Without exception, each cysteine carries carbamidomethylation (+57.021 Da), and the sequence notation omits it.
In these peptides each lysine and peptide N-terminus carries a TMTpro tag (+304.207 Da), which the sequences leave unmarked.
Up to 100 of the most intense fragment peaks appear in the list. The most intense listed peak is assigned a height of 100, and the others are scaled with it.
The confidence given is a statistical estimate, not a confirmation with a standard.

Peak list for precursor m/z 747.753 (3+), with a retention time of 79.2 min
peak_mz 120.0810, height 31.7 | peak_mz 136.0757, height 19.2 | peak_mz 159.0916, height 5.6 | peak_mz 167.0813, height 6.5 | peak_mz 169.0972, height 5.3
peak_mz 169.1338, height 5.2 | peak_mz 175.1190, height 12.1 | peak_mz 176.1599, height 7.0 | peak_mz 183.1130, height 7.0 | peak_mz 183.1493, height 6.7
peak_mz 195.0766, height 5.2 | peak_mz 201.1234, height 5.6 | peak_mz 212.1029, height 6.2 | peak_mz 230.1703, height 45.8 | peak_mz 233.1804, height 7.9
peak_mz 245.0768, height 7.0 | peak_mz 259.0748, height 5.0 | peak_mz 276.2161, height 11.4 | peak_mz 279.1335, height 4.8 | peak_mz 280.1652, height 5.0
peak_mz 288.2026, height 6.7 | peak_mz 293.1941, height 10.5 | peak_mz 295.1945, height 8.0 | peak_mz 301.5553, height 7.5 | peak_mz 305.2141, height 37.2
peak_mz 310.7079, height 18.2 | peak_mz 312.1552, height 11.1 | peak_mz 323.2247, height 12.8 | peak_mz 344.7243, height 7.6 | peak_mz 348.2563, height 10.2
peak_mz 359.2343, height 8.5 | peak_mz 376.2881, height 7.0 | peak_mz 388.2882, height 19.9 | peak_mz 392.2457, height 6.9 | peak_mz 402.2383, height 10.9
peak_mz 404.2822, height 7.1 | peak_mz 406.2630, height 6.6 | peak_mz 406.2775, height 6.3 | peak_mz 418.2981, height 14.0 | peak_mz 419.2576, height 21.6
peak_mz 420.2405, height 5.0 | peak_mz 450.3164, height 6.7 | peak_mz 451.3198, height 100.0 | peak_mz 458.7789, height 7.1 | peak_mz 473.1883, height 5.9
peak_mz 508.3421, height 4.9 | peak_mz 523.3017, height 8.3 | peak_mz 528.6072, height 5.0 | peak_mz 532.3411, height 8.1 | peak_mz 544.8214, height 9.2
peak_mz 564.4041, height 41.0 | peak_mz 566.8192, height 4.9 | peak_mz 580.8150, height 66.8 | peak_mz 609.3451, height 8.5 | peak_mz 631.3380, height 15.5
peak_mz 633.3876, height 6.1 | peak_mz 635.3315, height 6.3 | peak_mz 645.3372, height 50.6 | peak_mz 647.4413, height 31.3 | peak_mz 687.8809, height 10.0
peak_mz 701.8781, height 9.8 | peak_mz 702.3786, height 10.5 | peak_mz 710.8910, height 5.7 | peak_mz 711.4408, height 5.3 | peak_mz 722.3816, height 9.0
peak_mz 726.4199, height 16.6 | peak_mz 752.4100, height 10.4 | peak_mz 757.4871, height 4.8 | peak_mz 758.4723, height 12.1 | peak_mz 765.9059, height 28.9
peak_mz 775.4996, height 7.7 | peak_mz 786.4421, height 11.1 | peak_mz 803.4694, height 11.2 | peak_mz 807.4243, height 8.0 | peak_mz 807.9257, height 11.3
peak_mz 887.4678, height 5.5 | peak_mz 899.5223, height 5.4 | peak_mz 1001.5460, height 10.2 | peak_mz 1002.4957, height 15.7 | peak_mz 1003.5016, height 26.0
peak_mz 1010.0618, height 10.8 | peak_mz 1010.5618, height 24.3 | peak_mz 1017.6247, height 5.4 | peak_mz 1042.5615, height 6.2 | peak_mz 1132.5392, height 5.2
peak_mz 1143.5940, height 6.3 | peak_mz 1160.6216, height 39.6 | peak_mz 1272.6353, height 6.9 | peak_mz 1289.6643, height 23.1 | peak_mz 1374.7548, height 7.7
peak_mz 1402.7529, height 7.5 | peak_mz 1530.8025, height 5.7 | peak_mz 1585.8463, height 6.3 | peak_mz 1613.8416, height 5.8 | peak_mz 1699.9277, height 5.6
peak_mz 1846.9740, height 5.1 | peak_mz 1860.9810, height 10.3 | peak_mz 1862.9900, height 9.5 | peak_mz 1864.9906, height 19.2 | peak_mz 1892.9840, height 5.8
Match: NIRDLEDEIQM(+15.99)LK, 0.99
Modifications: oxidation on M11 | Calculated monoisotopic mass: 2240.2332 Da | Share of listed intensity explained: 48% | Bond coverage: 12 of 12 | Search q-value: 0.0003 | Precursor neutral mass: 2240.237 Da | Residues whose order the peaks leave open: none
Peak annotations: 451.3198 = y1, 580.8150 = b7++, 645.3372 = b8++, 564.4041 = y2, 1160.6216 = b7, 305.2141 = intact tag, 647.4413 = y3-CH4SO, 765.9059 = b10++, 1289.6643 = b8, 419.2576 = b1, 726.4199 = precursor-CH4SO+++, 803.4694 = b4, 786.4421 = b4-NH3, 402.2383 = b4++, 702.3786 = b9++ 13C, 701.8781 = b9++, 523.3017 = b6++, 532.3411 = b2, 775.4996 = y4-CH4SO, 1374.7548 = a9, 344.7243 = b3++, 1402.7529 = b9, 458.7789 = b5++, 1272.6353 = b8-NH3, 1143.5940 = b7-NH3, 473.1883 = int(DLED), 1613.8416 = b11-CH4SO, 710.8910 = y9-H2O++, 1530.8025 = b10, 1017.6247 = y6-CH4SO, 899.5223 = b5-NH3, 711.4408 = y3

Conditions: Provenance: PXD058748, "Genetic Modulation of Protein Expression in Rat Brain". Derived from Rattus norvegicus. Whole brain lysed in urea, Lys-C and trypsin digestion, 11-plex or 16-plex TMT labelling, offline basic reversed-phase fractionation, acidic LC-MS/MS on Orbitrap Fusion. The sample: material: whole brain. The proteins had been digested by trypsin. The measurements used Orbitrap Fusion as the mass spectrometer and HCD for fragmentation.